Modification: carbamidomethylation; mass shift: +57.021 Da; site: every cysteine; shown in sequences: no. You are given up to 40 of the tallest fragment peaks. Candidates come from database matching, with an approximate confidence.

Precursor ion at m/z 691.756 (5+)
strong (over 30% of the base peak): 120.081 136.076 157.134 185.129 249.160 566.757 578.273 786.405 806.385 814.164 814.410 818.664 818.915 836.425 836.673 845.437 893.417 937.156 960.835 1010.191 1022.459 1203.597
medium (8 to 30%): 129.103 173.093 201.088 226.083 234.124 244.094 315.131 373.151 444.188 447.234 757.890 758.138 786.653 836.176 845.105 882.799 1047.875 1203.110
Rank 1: IAENFAYIKSYVLERIKEHQESLDMNSAR
Estimated probability: 0.90
Also possible: none found
Modified residues: none; Matched intensity: 56%; Source protein: Cytochrome P450 2C18 (CYP2C18, P33260); Residues: 233-261; Taxon: Homo sapiens; Observed mass: 3453.744 Da; Residues whose order the peaks leave open: I1-A2, N4-F5, S10-Q20, L23-D24, N26-R29
Fragment assignments: 578.273 is y5, 157.134 is a2, 893.417 is y8, 1022.459 is y9, 185.129 is b2, 845.437 is y21+++ isotope, 937.156 is y23+++, 960.835 is y24+++, 120.081 is imm(F), 136.076 is imm(Y), 566.757 is y10-H2O++, 806.385 is y7, 201.088 is internal AE, 882.799 is y22+++, 315.131 is internal AEN, 845.105 is y21+++, 226.083 is internal EN-H2O, 1047.875 is y26+++, 244.094 is internal EN, 447.234 is y4, 173.093 is internal AE-CO, 1203.110 is y20++

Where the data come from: In terms of species, the sample is from Homo sapiens. Digestion: trypsin. Frag. method: HCD.